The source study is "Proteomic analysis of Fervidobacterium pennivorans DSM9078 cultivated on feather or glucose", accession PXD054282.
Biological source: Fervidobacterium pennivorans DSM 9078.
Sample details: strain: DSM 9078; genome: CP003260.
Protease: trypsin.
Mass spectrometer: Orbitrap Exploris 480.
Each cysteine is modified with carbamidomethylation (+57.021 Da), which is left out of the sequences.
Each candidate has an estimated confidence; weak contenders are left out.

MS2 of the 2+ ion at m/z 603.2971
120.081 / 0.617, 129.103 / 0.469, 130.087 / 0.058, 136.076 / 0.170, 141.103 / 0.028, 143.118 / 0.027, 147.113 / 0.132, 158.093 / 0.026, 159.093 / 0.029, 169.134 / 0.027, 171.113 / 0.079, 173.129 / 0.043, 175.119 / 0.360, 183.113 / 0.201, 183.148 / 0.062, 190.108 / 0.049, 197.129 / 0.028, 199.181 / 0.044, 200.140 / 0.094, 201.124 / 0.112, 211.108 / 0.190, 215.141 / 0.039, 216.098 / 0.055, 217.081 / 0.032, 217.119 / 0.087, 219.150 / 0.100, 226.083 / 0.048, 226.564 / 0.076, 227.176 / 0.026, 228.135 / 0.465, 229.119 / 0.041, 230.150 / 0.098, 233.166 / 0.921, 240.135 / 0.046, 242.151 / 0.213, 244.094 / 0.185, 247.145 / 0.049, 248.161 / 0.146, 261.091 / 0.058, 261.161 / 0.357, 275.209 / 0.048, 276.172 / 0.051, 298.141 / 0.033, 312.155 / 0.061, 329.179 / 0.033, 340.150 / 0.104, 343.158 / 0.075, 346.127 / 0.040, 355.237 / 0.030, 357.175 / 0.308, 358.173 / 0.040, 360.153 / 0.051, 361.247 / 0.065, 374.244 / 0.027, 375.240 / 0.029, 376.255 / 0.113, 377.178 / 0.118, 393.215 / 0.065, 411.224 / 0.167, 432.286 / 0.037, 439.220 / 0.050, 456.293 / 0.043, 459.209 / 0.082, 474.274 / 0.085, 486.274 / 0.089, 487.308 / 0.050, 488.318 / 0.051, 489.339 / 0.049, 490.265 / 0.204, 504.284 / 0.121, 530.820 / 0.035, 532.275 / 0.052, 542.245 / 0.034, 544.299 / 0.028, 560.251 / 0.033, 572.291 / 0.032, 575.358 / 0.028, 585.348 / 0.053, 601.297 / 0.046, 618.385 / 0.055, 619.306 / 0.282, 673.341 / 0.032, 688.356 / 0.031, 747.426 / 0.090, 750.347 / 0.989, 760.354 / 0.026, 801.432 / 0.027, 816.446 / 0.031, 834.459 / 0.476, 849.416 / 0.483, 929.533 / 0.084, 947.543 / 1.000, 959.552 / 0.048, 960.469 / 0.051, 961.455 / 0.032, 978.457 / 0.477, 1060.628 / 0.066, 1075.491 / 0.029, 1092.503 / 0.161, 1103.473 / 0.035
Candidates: {"LNEVMEISDR": 0.99}
Calculated mass: 1204.5758 Da; Precursor error: +3.2 ppm; Bonds covered: 8 of 9; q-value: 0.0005; Source protein: ATPase component of uncharacterized ABC-type transporter (Ferpe_0005, H9U9H5); Location: 219-228; Stretches of unproven order: S8-D9
Explained peaks:
| m/z | ion |
|---|---|
| 750.35 | y6 |
| 849.42 | y7 |
| 978.46 | y8 |
| 228.14 | b2 |
| 175.12 | y1 |
| 357.18 | b3 |
| 619.31 | y5 |
| 490.27 | y4 |
| 211.11 | b2-NH3 |
| 1092.50 | y9 |
| 377.18 | y3 |
| 340.15 | b3-NH3 |
| 200.14 | a2 |
| 360.15 | y3-NH3 |
| 439.22 | b4-NH3 |
| 601.30 | y5-H2O |
| 158.09 | y1-NH3 |